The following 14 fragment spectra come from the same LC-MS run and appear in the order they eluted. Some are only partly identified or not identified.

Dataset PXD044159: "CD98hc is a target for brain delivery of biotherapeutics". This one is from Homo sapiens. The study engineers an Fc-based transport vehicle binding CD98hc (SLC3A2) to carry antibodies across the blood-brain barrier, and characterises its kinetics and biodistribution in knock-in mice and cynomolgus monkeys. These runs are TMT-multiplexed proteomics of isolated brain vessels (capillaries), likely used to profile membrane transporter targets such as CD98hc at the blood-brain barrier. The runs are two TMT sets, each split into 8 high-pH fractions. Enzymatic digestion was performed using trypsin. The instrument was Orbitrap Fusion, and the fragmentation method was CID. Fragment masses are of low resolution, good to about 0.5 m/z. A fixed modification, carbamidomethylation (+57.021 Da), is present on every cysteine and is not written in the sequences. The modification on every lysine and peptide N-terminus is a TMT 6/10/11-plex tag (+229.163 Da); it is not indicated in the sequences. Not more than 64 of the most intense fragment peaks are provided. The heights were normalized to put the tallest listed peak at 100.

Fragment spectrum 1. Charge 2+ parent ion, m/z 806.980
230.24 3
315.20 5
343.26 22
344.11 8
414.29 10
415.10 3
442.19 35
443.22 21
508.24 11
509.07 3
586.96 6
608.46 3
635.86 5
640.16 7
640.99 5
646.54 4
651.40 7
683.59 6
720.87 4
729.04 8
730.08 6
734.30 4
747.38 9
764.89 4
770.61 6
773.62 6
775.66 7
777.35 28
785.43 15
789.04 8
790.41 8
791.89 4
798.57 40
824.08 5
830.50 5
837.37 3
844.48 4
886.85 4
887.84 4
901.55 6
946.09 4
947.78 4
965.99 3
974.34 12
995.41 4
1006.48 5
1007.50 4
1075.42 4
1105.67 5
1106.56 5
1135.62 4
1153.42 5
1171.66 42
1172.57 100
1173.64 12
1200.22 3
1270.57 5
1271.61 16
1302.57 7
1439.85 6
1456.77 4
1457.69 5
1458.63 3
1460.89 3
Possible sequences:
* LVPTHTQVPVHR (very strong, 99%)
Modified residues: only the fixed ones
Elemental formula: C70[13C]4H122N21[15N]O18
Monoisotopic mass: 1611.9412 Da
Backbone bonds with an ion: 6 of 11
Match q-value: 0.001
Ions assigned: a1 315.20 | b1 343.26 | a2 414.29 | b2 442.19 | y4 508.24 | y4 isotope 509.07 | y11++ 635.86 | b4 640.16 | b5 777.35 | b7 1006.48 | b7 isotope 1007.50 | b8 1105.67 | y10-H2O 1153.42 | y10 1171.66 | y11 1270.57

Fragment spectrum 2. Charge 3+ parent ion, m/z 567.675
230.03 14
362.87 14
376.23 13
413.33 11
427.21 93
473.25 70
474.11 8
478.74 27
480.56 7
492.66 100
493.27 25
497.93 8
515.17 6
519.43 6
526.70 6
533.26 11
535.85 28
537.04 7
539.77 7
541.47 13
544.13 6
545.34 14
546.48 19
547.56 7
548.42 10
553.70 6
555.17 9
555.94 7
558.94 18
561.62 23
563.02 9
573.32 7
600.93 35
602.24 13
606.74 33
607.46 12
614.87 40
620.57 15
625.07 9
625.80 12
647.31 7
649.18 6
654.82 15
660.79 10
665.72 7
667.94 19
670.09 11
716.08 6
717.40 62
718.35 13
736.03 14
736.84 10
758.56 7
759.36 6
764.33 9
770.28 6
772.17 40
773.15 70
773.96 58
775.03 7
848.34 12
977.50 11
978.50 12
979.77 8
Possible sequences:
* HKEMPFPK (very strong, 99%)
Modified residues: only the fixed ones
Elemental formula: C71[13C]12H132N15[15N]3O17S
Monoisotopic mass: 1700.0052 Da
Backbone bonds with an ion: 7 of 7
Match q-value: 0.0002
Ions assigned: b2++ 362.87 | y1 376.23 | b3++ 427.21 | y2 473.25 | y2 isotope 474.11 | b4++ 492.66 | b5++ 541.47 | b6++ 614.87 | y3 620.57 | y7++ 667.94 | y4 717.40 | y4 isotope 718.35 | y5 848.34 | y6 977.50

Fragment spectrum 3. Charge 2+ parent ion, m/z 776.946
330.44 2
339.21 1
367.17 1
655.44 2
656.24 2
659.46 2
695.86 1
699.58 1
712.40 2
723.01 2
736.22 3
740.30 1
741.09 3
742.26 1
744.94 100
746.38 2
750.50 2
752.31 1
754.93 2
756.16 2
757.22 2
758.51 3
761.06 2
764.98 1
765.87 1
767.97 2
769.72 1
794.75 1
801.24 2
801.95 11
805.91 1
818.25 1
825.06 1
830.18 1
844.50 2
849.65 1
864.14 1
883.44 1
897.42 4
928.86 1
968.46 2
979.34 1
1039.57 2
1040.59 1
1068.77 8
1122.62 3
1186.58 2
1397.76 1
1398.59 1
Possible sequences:
* HM[Oxidation]AAPLIGQLTR (strong, 90%)
Modified residues: oxidation on M2
Elemental formula: C65[13C]4H118N19[15N]O18S
Monoisotopic mass: 1551.8758 Da
Backbone bonds with an ion: 3 of 11
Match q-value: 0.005
Ions assigned: b5-NH3 736.22 | precursor-H2O++ 767.97 | y8 897.42 | y9 968.46 | y11 1186.58

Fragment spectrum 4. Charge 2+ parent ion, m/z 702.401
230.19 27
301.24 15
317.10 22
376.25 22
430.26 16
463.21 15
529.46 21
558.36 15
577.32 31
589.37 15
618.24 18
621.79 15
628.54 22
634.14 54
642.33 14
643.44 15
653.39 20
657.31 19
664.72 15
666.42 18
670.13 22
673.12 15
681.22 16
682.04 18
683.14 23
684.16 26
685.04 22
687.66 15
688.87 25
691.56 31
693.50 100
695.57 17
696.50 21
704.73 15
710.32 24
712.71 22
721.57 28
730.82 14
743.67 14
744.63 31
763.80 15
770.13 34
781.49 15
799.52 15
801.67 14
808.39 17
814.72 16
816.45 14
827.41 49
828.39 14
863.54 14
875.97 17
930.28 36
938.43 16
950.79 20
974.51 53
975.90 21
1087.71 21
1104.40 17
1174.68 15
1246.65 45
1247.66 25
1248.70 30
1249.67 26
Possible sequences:
* SLFGSGYSK (very strong, 99%)
Modified residues: only the fixed ones
Elemental formula: C59[13C]8H104N12[15N]2O18
Monoisotopic mass: 1402.7862 Da
Backbone bonds with an ion: 7 of 8
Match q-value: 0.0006
Ions assigned: b1 317.10 | y1 376.25 | b2 430.26 | y2 463.21 | b3 577.32 | b4 634.14 | precursor-H2O++ 693.50 | b5 721.57 | y5 770.13 | y6 827.41 | y6 isotope 828.39 | y7 974.51 | y8 1087.71

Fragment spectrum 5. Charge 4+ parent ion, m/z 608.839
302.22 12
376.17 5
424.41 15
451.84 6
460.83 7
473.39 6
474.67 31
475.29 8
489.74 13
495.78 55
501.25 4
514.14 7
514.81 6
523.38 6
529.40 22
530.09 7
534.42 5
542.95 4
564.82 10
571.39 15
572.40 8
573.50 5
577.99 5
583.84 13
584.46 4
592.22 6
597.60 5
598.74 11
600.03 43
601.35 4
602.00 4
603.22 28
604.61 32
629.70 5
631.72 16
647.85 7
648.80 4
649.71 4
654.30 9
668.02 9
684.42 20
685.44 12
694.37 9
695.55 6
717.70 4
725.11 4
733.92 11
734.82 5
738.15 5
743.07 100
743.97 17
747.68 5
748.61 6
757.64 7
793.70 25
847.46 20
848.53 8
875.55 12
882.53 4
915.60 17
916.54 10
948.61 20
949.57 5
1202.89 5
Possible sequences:
* IEVLYTPTAMIRPDPPHPR (strong, 90%)
Modified residues: only the fixed ones
Elemental formula: C108[13C]4H179N28[15N]O29S
Monoisotopic mass: 2431.3249 Da
Backbone bonds with an ion: 7 of 18
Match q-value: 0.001
Ions assigned: y5++ 302.22 | b5++ 424.41 | b6++ 474.67 | y13+++ 495.78 | y14+++ 529.40 | y9++ 542.95 | b3 571.39 | y15+++ 583.84 | y5 603.22 | precursor-H2O++++ 604.61 | b4 684.42 | y12++ 694.37 | y13-H2O++ 733.92 | y13++ 743.07 | y14++ 793.70 | b5 847.46 | b5 isotope 848.53 | b14++ 915.60 | b6 948.61 | b6 isotope 949.57

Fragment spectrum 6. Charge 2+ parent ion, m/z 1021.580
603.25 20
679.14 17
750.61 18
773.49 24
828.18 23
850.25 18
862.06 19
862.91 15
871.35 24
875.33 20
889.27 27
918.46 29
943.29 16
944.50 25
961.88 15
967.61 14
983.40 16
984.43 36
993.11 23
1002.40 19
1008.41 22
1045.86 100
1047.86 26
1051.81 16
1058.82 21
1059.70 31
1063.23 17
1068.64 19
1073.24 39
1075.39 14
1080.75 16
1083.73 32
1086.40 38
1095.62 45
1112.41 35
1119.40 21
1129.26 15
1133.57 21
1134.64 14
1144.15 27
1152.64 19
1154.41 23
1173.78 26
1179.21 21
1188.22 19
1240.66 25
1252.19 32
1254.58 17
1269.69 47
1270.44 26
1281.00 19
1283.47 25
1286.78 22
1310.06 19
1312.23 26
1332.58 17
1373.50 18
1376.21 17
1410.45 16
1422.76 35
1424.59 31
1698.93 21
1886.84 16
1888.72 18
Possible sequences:
* DGMSHLIQSAGLGGLK (strong, 90%)
Modified residues: only the fixed ones
Elemental formula: C83[13C]8H154N22[15N]2O26S
Monoisotopic mass: 2041.1396 Da
Backbone bonds with an ion: 3 of 15
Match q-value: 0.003
Ions assigned: y6 773.49 | b7 983.40 | y9 1059.70 | b10 1269.69 | y12 1422.76

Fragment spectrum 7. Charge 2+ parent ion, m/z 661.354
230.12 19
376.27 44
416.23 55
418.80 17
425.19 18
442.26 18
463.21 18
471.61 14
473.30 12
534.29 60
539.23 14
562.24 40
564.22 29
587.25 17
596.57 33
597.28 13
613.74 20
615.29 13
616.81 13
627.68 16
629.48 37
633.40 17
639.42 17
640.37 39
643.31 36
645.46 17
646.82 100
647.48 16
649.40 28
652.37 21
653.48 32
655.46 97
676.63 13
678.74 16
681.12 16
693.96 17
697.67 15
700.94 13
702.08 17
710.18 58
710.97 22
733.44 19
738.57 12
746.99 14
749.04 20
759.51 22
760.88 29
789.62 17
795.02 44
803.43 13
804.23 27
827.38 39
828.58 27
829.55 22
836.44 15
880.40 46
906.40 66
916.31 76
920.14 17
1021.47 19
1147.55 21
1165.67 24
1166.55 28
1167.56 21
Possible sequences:
* ADFWMPAVR (strong, 90%)
Modified residues: only the fixed ones
Elemental formula: C59[13C]4H93N14[15N]O14S
Monoisotopic mass: 1320.6852 Da
Backbone bonds with an ion: 5 of 8
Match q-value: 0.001
Ions assigned: b2 416.23 | y4-NH3 425.19 | y4 442.26 | precursor-H2O++ 652.37 | y6 759.51 | b5 880.40 | y7 906.40 | y8 1021.47 | b8 1147.55

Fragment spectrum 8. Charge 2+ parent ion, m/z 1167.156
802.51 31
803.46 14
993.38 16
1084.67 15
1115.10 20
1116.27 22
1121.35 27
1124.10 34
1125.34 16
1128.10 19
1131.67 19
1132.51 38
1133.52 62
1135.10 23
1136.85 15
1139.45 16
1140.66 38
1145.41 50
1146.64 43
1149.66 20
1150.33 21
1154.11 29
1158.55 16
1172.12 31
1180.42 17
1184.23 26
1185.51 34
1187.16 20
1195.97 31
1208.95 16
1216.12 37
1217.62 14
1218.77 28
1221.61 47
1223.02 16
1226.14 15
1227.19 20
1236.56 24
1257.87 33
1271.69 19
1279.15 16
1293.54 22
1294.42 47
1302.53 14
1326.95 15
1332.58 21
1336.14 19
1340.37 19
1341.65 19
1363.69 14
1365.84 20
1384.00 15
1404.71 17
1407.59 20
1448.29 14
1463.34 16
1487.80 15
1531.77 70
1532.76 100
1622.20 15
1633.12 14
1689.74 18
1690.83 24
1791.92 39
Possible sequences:
* VTITGTPAATQAAQYLITQR (moderate, 75%)
* something else (very weak, 25%)
Ions assigned: b6 802.51 | b6 isotope 803.46 | b12 1341.65 | y12 1363.69 | y14 1531.77 | y15 1633.12 | y16 1689.74 | y16 isotope 1690.83

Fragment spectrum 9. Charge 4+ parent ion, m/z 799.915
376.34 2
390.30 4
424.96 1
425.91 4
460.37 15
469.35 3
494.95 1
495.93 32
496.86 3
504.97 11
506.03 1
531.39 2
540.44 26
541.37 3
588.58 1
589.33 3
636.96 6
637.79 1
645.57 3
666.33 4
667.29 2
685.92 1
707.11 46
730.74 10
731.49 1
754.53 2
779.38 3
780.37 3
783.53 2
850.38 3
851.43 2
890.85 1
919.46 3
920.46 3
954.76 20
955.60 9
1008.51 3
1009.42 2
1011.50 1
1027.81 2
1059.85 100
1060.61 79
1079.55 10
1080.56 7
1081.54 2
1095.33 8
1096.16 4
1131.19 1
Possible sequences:
* SYWLASAAPLPM[Oxidation]M[Oxidation]PLSEEAIRPYVSR (strong, 90%)
Modified residues: oxidation on M12 and oxidation on M13
Elemental formula: C142[13C]4H227N34[15N]O41S2
Monoisotopic mass: 3195.6300 Da
Backbone bonds with an ion: 6 of 25
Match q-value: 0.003
Ions assigned: b7++ 504.97 | b8++ 540.44 | b3 666.33 | b3 isotope 667.29 | y18+++ 707.11 | y19+++ 730.74 | b4 779.38 | b5 850.38 | b5 isotope 851.43 | b6-H2O 919.46 | y16++ 954.76 | b7 1008.51 | b7 isotope 1009.42 | y18++ 1059.85 | b8 1079.55 | b8 isotope 1080.56 | y19++ 1095.33

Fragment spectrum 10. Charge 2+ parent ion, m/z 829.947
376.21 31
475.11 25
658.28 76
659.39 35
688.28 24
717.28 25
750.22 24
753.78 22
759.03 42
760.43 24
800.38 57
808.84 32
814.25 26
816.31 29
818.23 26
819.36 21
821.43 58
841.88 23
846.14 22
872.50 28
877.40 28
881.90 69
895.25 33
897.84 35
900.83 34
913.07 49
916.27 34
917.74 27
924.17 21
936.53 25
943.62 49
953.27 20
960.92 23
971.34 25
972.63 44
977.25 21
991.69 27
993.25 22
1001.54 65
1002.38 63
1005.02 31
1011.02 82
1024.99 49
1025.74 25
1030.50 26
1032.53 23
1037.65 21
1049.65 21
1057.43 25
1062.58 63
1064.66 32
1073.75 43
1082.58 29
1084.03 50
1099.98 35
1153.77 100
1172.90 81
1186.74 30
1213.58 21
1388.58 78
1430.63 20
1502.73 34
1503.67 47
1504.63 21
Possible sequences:
* GCIQALESWLPR (strong, 90%)
Modified residues: only the fixed ones
Elemental formula: C71[13C]4H120N19[15N]O20S
Monoisotopic mass: 1657.8813 Da
Backbone bonds with an ion: 3 of 11
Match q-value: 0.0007
Ions assigned: y5 658.28 | y5 isotope 659.39 | b4 688.28 | b6 872.50 | y8 971.34 | b7 1001.54 | y9-NH3 1082.58

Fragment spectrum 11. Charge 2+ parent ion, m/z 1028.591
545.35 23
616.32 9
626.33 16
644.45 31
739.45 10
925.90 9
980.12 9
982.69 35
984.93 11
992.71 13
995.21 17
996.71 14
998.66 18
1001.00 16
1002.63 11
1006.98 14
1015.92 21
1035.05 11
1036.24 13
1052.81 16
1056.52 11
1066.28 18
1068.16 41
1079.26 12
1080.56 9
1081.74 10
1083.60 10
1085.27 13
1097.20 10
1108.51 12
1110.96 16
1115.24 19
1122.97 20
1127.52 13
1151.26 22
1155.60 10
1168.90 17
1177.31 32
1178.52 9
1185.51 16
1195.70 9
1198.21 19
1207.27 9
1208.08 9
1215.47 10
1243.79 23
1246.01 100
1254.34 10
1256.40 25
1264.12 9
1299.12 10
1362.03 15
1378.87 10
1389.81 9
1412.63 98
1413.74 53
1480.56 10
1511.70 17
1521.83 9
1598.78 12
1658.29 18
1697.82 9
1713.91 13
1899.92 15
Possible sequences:
* LTTVPTQAFEYLSK (strong, 90%)
Modified residues: only the fixed ones
Elemental formula: C90[13C]8H156N18[15N]2O27
Monoisotopic mass: 2055.1658 Da
Backbone bonds with an ion: 4 of 13
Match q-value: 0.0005
Ions assigned: b3 545.35 | a4 616.32 | b4-H2O 626.33 | b4 644.45 | y4 739.45 | y10 1412.63 | y10 isotope 1413.74 | y11 1511.70 | y13 1713.91

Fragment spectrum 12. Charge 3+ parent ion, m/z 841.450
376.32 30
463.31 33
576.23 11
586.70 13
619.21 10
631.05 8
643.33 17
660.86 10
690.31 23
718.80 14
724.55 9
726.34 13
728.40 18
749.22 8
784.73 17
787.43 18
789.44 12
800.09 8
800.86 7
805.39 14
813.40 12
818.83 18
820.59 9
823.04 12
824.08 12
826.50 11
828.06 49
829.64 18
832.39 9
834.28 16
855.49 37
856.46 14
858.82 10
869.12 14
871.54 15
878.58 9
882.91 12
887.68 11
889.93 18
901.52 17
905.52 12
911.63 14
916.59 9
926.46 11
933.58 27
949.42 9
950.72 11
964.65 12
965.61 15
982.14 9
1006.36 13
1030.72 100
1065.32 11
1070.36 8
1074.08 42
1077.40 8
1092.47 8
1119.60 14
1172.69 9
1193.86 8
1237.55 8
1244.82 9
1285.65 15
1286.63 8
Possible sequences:
* LDINGLPYGLCAGCVNLSK (strong, 90%)
Modified residues: only the fixed ones
Elemental formula: C105[13C]8H186N26[15N]2O32S2
Monoisotopic mass: 2521.3438 Da
Backbone bonds with an ion: 11 of 18
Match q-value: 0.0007
Ions assigned: y1 376.32 | y2 463.31 | y3 576.23 | y9++ 619.21 | b10++ 643.33 | y4 690.31 | b13++ 787.43 | y5 789.44 | y13++ 834.28 | b6 855.49 | b6 isotope 856.46 | y6 949.42 | y7 1006.36 | b17++ 1030.72 | b18++ 1074.08 | y8 1077.40 | b9 1172.69 | y9 1237.55 | b10 1285.65 | b10 isotope 1286.63

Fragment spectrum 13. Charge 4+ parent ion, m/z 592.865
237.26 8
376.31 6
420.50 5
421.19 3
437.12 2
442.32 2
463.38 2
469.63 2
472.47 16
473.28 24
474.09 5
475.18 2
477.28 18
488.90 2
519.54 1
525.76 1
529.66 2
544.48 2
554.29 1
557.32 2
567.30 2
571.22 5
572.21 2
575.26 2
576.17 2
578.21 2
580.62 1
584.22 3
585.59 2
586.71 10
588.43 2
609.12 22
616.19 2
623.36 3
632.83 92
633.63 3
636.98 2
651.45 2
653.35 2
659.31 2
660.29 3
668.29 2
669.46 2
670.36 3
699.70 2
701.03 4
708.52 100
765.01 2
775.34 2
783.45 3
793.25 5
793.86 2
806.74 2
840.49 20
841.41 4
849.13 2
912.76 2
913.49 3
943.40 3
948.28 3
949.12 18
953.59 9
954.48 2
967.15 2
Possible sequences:
* IVEVLGIPPAHILDQAPK (very strong, 99%)
Modified residues: only the fixed ones
Elemental formula: C105[13C]8H188N24[15N]2O28
Monoisotopic mass: 2367.4295 Da
Backbone bonds with an ion: 10 of 17
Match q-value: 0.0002
Ions assigned: y2++ 237.26 | y1 376.31 | b2 442.32 | y2 473.28 | y2 isotope 474.09 | b7++ 477.28 | y3 544.48 | b3 571.22 | b3 isotope 572.21 | b4 670.36 | y11++ 708.52 | b5 783.45 | b6 840.49 | b6 isotope 841.41 | b14++ 849.13 | b7 953.59 | b7 isotope 954.48

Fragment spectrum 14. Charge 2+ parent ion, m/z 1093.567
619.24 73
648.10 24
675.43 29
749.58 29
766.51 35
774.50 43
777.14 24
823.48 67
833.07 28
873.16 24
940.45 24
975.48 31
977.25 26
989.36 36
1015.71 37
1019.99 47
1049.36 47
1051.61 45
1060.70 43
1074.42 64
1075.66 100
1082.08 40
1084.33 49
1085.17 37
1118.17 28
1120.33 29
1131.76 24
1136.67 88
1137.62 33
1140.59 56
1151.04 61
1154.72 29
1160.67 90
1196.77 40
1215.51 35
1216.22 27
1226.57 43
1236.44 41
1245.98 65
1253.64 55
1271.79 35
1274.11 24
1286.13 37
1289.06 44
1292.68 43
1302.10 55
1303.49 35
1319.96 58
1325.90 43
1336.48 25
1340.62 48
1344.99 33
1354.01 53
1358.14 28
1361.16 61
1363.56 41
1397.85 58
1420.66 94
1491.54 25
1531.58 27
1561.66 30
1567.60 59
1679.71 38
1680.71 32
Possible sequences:
* FLEFGPENCTSWIK (strong, 90%)
Modified residues: only the fixed ones
Elemental formula: C96[13C]8H154N20[15N]2O27S
Monoisotopic mass: 2185.1284 Da
Backbone bonds with an ion: 5 of 13
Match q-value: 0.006
Ions assigned: b3 619.24 | y3 675.43 | b4 766.51 | b5 823.48 | b7 1049.36 | precursor-H2O++ 1084.33 | y7-NH3 1120.33 | y9 1363.56 | y10 1420.66 | y11 1567.60